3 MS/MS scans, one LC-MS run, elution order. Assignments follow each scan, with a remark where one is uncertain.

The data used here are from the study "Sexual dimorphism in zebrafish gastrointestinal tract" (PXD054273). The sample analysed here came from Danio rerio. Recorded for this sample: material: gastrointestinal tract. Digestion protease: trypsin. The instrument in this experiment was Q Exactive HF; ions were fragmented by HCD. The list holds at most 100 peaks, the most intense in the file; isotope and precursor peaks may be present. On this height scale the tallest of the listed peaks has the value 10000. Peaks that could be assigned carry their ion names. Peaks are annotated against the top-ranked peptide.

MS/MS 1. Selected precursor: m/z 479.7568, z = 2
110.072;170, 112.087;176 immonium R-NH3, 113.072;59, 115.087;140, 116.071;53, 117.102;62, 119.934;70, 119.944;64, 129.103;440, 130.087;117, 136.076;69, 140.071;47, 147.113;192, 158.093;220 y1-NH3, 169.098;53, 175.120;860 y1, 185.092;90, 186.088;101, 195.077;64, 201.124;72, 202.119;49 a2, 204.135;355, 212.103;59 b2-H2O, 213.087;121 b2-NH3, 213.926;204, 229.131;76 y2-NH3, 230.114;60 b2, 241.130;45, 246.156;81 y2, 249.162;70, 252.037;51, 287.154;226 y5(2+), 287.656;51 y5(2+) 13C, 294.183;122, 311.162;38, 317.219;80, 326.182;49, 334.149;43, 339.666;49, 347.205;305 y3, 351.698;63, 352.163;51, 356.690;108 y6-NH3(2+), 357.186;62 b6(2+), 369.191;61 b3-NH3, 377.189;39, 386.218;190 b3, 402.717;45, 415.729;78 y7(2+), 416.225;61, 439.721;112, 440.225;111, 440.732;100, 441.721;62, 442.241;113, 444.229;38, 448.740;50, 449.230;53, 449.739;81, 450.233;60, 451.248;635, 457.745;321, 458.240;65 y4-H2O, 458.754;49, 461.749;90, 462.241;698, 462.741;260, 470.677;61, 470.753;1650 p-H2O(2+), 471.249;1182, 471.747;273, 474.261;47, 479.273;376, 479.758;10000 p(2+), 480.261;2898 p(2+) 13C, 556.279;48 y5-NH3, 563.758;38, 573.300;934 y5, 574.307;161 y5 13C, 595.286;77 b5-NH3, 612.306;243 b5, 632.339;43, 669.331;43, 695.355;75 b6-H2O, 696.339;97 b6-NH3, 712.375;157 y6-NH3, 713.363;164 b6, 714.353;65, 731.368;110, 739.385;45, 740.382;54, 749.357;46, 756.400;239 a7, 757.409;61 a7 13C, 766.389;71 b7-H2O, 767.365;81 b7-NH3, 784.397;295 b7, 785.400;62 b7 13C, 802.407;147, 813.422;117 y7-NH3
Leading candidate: QTRPETAR
Confidence in the match: 0.99
Mods: none | Elemental formula: C38H67N15O14 | Monoisotopic mass: 957.4992 Da | Species: Danio rerio

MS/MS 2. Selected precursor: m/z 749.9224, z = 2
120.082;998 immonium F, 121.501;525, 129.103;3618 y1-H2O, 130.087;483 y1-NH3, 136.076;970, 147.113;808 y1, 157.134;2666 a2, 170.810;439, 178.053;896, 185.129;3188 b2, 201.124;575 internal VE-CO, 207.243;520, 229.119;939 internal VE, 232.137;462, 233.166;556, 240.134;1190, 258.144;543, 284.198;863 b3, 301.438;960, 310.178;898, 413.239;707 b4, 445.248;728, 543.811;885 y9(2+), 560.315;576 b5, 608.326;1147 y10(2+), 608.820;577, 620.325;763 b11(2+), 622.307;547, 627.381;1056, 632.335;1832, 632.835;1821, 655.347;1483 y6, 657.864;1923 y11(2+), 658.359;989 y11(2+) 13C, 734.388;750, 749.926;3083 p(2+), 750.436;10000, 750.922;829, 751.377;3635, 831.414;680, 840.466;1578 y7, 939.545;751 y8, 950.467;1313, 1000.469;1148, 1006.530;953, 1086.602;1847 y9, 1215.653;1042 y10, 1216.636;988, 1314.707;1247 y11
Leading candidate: AIVEFVK[+57.0215]SHGNLK
Confidence in the match: 0.70

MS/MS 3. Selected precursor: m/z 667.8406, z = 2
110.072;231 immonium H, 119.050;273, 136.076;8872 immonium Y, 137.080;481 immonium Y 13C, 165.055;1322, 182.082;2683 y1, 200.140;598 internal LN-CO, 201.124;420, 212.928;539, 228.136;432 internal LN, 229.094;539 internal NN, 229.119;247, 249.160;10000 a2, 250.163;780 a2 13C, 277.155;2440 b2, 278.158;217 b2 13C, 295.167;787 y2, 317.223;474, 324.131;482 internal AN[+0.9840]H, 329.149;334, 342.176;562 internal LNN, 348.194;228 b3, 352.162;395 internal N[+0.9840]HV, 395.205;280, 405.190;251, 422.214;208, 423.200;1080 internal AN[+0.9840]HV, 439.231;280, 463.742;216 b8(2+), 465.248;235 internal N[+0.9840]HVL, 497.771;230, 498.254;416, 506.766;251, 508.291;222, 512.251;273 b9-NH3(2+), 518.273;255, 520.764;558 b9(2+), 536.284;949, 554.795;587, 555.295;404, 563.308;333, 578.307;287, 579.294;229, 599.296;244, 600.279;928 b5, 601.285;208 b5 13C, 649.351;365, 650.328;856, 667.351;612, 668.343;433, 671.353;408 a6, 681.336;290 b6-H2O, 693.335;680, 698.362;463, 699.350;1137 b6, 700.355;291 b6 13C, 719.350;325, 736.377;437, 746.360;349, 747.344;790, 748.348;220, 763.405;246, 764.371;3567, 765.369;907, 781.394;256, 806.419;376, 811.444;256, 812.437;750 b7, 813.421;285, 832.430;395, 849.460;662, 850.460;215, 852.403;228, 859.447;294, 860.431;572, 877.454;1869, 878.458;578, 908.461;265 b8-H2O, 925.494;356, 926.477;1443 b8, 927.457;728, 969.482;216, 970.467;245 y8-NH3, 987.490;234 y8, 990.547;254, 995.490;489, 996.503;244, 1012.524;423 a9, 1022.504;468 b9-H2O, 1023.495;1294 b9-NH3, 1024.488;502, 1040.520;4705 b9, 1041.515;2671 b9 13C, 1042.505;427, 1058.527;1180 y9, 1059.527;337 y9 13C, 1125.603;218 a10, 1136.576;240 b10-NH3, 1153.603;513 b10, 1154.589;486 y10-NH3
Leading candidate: YIAN[+0.9840]HVLNNLY
Confidence in the match: 0.70
Other contenders: YIANHVLN[+0.9840]NLY 0.25
Species: Danio rerio